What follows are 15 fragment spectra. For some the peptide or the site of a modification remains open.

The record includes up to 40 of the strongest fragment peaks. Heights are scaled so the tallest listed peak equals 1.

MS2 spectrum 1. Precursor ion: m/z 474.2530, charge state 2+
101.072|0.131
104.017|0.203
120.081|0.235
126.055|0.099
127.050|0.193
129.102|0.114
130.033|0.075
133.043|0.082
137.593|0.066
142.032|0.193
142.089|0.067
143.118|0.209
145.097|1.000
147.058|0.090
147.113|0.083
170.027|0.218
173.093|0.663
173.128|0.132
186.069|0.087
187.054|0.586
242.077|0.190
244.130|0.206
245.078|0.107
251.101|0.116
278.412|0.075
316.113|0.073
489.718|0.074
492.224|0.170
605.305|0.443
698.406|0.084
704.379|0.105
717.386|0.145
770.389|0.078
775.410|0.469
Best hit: TAAVLC[+71.0371]E[+14.0157]R
Assignment confidence: less likely
Annotated peaks: [(145.097, "a(2)"), (173.093, "b(2)"), (775.410, "y(6)"), (605.305, "y(4)"), (244.130, "b(3)"), (492.224, "y(3)"), (704.379, "y(5)")]

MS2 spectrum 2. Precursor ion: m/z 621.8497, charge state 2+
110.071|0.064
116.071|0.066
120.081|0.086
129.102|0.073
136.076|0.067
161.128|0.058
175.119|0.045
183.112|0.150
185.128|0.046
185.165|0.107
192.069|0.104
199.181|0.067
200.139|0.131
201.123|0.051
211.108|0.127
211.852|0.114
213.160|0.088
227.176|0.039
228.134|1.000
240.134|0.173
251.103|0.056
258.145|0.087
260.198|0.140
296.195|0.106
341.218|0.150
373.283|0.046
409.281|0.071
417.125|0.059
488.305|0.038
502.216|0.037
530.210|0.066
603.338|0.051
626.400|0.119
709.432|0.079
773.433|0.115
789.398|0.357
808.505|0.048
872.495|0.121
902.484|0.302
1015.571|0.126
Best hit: unassigned

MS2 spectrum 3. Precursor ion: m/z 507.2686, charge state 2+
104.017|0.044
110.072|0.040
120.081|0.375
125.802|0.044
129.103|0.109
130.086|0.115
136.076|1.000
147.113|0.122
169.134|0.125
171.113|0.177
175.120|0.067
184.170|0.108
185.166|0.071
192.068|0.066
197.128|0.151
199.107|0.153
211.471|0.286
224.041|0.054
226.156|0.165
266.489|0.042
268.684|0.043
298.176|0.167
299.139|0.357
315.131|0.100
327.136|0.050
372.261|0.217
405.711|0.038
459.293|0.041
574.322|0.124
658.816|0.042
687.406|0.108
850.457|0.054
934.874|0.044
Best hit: YYIN[Deamidated]QAIK
Assignment confidence: highly likely
Mass error: -0.3 ppm
Share of listed intensity explained: 45%
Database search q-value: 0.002
Stretches of unproven order: Q5-I7
Annotated peaks: [(136.076, "Imm-Y"), (299.139, "a(2)"), (574.322, "y(5)"), (147.113, "y(1)"), (130.086, "y(1)-17"), (129.103, "y(1)-18"), (687.406, "y(6)"), (315.131, "internal N[Deamidated]QA"), (327.136, "b(2)"), (459.293, "y(4)")]

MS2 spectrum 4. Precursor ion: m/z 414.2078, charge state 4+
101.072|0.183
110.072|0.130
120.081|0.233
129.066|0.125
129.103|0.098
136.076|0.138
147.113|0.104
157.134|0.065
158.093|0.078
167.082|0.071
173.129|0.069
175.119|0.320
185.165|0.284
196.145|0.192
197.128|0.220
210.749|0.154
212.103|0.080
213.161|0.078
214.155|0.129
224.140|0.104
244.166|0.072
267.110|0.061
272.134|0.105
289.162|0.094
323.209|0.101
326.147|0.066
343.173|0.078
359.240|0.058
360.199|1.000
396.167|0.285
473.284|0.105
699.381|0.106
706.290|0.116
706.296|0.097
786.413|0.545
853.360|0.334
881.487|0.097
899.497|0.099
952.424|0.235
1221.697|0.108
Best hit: TSHDHQFVQTIANR
Assignment confidence: almost certain
Mass error: +0.1 ppm
Share of listed intensity explained: 46%
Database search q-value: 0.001
Cleavage: one end was not made by the enzyme
Stretches of unproven order: T1-H3, D4-Q6, Q9-T10
Annotated peaks: [(360.199, "y(3)"), (853.360, "b(7)"), (175.119, "y(1)"), (952.424, "b(8)"), (120.081, "Imm-F"), (101.072, "Imm-Q"), (110.072, "Imm-H"), (706.290, "b(6)"), (473.284, "y(4)"), (272.134, "y(2)-17"), (289.162, "y(2)"), (343.173, "y(3)-17"), (158.093, "y(1)-17"), (326.147, "b(3)")]

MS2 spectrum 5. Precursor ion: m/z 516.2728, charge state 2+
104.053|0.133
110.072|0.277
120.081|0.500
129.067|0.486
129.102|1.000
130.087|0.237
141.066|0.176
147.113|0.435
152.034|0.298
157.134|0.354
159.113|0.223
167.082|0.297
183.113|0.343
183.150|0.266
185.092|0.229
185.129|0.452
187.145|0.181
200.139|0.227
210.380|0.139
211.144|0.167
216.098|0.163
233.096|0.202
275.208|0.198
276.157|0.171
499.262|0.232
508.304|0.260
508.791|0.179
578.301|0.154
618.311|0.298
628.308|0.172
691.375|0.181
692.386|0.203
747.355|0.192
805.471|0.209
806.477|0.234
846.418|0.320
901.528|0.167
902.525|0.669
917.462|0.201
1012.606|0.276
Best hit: IAVEAGVDEK picked at isotope +1
Assignment confidence: highly likely
Share of listed intensity explained: 33%
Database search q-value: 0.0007
Stretches of unproven order: A5-D8
Annotated peaks: [(129.102, "y(1)-18"), (185.129, "b(2)"), (147.113, "y(1)"), (157.134, "a(2)"), (846.418, "y(8)"), (618.311, "y(6)"), (130.087, "y(1)-17"), (917.462, "y(9)"), (747.355, "y(7)"), (276.157, "y(2)")]

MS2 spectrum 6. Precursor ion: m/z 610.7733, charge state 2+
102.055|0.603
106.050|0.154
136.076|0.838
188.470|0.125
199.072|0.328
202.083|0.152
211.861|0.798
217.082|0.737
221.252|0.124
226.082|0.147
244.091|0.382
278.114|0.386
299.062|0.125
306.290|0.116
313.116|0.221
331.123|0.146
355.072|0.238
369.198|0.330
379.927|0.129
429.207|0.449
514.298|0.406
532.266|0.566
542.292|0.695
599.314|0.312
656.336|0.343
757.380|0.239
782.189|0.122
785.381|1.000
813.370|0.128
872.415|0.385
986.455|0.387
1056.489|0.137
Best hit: RE[Methyl]EIGGESNES
Assignment confidence: less likely
Other contenders: REE[Methyl]IGGESNES [less likely]; R[Methyl]EEIGGESNES [less likely]
The peaks do not settle the modification site.
Annotated peaks (first sequence): [(785.381, "b(7)"), (217.082, "y(2)-18"), (542.292, "b(4)"), (102.055, "Imm-E"), (429.207, "b(3)"), (514.298, "a(4)"), (986.455, "b(9)"), (872.415, "b(8)"), (244.091, "internal NE"), (656.336, "b(6)"), (599.314, "b(5)"), (757.380, "a(7)"), (106.050, "y(1)"), (202.083, "internal SN"), (226.082, "internal NE-18"), (331.123, "y(3)-18")]

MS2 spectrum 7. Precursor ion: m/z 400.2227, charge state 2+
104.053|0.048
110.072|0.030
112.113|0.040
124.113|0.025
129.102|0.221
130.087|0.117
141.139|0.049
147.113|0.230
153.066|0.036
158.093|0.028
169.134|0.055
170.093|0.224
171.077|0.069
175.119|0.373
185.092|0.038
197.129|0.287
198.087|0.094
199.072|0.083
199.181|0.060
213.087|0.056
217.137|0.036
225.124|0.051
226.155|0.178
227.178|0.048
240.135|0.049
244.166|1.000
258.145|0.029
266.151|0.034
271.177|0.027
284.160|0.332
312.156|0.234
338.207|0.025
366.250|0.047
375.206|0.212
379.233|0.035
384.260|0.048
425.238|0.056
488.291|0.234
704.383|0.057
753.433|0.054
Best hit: DT[Dehydrated]LLMPK
Assignment confidence: about even
Other contenders: D[Dehydrated]TLLMPK [about even]
The peaks do not settle the modification site.
Annotated peaks (first sequence): [(244.166, "y(2)"), (284.160, "a(3)"), (197.129, "internal T[Dehydrated]L"), (488.291, "y(4)"), (312.156, "b(3)"), (147.113, "y(1)"), (129.102, "y(1)-18"), (375.206, "y(3)"), (226.155, "y(2)-18"), (130.087, "y(1)-17"), (199.072, "b(2)"), (171.077, "a(2)"), (199.181, "internal LL-28"), (425.238, "b(4)"), (169.134, "internal T[Dehydrated]L-28"), (104.053, "Imm-M"), (227.178, "internal LL")]

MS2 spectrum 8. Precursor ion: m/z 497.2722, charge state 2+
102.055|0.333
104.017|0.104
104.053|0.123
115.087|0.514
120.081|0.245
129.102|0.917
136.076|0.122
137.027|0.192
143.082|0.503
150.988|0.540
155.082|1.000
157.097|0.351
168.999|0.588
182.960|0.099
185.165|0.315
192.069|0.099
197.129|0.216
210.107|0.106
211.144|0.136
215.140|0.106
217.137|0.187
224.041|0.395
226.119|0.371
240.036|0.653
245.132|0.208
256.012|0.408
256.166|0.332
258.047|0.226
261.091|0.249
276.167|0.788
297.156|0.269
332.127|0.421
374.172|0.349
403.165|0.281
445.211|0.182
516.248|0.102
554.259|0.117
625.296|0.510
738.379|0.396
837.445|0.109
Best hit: GVVIAYDSR[Methyl]
Assignment confidence: more likely than not
Other contenders: GVVIAYD[Methyl]SR [less likely]
The peaks do not settle the modification site.
Annotated peaks (first sequence): [(129.102, "a(2)"), (276.167, "y(2)"), (625.296, "y(5)"), (738.379, "y(6)"), (157.097, "b(2)"), (256.166, "b(3)"), (136.076, "Imm-Y"), (554.259, "y(4)"), (837.445, "y(7)")]

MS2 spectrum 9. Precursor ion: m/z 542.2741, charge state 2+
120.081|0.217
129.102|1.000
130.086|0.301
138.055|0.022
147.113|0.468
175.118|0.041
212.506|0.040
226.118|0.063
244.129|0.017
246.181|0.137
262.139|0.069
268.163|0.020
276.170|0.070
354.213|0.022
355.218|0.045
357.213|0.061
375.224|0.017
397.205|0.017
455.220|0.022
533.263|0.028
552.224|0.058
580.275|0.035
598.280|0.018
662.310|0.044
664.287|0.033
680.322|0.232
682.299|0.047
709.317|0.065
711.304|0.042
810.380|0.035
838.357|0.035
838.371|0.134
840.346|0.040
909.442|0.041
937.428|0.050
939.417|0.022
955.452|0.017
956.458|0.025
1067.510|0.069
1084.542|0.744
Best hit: not identified

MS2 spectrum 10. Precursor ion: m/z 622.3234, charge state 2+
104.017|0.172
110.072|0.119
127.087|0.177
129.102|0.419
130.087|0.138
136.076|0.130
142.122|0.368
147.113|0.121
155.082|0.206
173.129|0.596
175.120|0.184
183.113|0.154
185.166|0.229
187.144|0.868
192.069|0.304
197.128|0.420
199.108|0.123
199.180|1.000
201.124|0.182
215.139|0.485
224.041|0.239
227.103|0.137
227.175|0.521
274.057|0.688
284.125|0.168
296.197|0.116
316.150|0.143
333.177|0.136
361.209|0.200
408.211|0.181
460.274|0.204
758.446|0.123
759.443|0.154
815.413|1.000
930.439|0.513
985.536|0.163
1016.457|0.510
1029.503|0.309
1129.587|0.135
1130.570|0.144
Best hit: ITVDPEEVAE[Methyl]K
Assignment confidence: highly likely
Mass error: -1.7 ppm
Share of listed intensity explained: 42%
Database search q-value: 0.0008
Stretches of unproven order: I1-T2, P5-E7, A9-E10
Annotated peaks: [(815.413, "y(7)"), (187.144, "a(2)"), (930.439, "y(8)"), (215.139, "b(2)"), (197.128, "b(2)-18"), (129.102, "y(1)-18"), (1029.503, "y(9)"), (460.274, "y(4)"), (361.209, "y(3)"), (408.211, "y(7)^2+"), (316.150, "internal TVD"), (130.087, "y(1)-17"), (147.113, "y(1)"), (296.197, "b(3)-18")]

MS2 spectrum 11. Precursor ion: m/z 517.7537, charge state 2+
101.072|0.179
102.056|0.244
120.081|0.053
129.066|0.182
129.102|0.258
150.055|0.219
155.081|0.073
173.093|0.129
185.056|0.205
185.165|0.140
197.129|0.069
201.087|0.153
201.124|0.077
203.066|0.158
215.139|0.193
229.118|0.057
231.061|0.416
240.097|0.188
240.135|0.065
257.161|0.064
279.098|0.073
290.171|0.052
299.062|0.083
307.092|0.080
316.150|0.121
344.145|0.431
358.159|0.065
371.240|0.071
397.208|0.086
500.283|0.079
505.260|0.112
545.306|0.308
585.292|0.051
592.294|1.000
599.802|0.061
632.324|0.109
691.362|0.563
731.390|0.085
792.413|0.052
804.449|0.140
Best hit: DDLVSTNE[Methyl]K
Assignment confidence: highly likely
Mass error: +0.1 ppm
Share of listed intensity explained: 50%
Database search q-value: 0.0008
Stretches of unproven order: T6-N7, E8-K9
Annotated peaks: [(592.294, "y(5)"), (691.362, "y(6)"), (344.145, "b(3)"), (231.061, "b(2)"), (129.102, "y(1)-18"), (203.066, "a(2)"), (804.449, "y(7)"), (316.150, "a(3)"), (505.260, "y(4)"), (201.124, "internal DL-28"), (229.118, "internal DL"), (290.171, "y(2)")]

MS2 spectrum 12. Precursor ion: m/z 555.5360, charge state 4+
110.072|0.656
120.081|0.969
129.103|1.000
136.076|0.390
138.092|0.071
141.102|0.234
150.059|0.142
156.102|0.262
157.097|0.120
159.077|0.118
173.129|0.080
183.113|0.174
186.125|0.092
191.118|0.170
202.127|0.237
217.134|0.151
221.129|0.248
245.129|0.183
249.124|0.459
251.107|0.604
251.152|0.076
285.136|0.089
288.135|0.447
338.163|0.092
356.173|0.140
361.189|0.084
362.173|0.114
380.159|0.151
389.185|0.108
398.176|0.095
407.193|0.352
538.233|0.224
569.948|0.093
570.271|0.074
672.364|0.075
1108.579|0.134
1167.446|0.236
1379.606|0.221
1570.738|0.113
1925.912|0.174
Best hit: none found

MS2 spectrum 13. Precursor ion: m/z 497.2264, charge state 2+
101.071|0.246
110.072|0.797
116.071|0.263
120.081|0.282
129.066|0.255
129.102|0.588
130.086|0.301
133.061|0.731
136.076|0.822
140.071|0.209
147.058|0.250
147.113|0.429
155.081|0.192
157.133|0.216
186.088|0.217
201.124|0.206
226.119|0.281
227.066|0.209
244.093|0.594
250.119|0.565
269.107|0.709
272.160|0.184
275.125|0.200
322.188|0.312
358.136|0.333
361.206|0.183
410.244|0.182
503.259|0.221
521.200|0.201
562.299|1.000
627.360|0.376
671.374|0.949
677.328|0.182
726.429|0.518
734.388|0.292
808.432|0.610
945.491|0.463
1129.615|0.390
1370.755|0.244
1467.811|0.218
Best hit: GAGMDPE[Methyl]FR
Assignment confidence: highly likely
Mass error: -0.3 ppm
Share of listed intensity explained: 16%
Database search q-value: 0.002
Stretches of unproven order: G1-A2, P6-E7, F8-R9
Annotated peaks: [(562.299, "y(4)"), (322.188, "y(2)"), (120.081, "Imm-F"), (129.066, "b(2)"), (101.071, "a(2)"), (186.088, "b(3)"), (677.328, "y(5)")]

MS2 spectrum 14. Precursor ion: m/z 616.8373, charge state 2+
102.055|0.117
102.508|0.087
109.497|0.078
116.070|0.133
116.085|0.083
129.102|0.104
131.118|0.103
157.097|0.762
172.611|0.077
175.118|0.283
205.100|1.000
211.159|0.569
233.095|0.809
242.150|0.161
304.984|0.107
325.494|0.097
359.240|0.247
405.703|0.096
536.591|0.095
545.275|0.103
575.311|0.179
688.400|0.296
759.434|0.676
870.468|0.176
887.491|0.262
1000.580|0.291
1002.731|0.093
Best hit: TMIQAITDALR
Assignment confidence: almost certain
Mass error: +0.5 ppm
Share of listed intensity explained: 63%
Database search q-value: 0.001
Cleavage: one end was not made by the enzyme
Stretches of unproven order: T1-M2, T7-D8, A9-L10
Annotated peaks: [(205.100, "a(2)"), (233.095, "b(2)"), (759.434, "y(7)"), (688.400, "y(6)"), (1000.580, "y(9)"), (175.118, "y(1)"), (887.491, "y(8)"), (359.240, "y(3)"), (575.311, "y(5)"), (870.468, "y(8)-17"), (242.150, "internal IQ"), (545.275, "b(5)")]

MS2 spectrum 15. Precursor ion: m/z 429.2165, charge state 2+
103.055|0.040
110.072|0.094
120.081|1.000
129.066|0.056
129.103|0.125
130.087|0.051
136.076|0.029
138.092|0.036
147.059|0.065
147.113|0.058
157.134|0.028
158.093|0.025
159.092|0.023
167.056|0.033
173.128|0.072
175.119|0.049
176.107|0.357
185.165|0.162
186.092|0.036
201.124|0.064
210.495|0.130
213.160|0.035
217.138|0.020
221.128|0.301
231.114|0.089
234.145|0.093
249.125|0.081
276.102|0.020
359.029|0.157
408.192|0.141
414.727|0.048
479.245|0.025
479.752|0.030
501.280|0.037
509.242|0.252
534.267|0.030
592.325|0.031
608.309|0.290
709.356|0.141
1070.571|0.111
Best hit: FTVTC[+71.0371]SK picked at isotope +1
Assignment confidence: highly likely
Annotated peaks: [(120.081, "Imm-F"), (221.128, "a(2)"), (608.309, "y(5)"), (509.242, "y(4)"), (408.192, "y(3)"), (709.356, "y(6)"), (129.103, "y(1)-18"), (234.145, "y(2)"), (231.114, "b(2)-18"), (249.125, "b(2)"), (173.128, "internal TV-28"), (201.124, "internal TV"), (147.113, "y(1)"), (130.087, "y(1)-17"), (276.102, "internal TC[+71.0371]")]

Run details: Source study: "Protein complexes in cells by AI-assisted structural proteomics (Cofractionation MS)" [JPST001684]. The sample under study is from Bacillus subtilis subsp. subtilis str. 168. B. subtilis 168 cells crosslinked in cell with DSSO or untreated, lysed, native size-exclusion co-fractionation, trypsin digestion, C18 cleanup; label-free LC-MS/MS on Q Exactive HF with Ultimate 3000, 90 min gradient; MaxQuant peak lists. Cleavage enzyme: trypsin.